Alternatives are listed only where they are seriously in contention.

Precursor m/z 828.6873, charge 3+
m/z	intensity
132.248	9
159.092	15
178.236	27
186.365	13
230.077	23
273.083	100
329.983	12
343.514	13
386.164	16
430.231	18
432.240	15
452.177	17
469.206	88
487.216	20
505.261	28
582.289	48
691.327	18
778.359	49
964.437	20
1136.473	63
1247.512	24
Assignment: [Carbamyl]-DNLTLWTSDMQGDGESGETEQK
Est. probability: 40%
Fragment assignments: 505.261 -> y4, 691.327 -> y6, 778.359 -> y7, 964.437 -> y9, 1136.473 -> y11, 273.083 -> b2, 386.164 -> b3, 487.216 -> b4, 1247.512 -> y12-NH3, 469.206 -> b4-H2O, 582.289 -> b5-H2O, 230.077 -> internal GDG, 159.092 -> imm. W

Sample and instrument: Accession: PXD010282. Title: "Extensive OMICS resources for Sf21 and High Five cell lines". Species in the dataset: Spodoptera frugiperda and Trichoplusia ni. Conditions of this sample: strain: High Five; material: cells; extract: tryptic peptides, high pH reversed-phase prefractionated; method: MaxQuant Andromeda peak list, HCD FTMS. Protein cleavage by trypsin. The software merged each recognised isotope cluster into one peak at charge 1.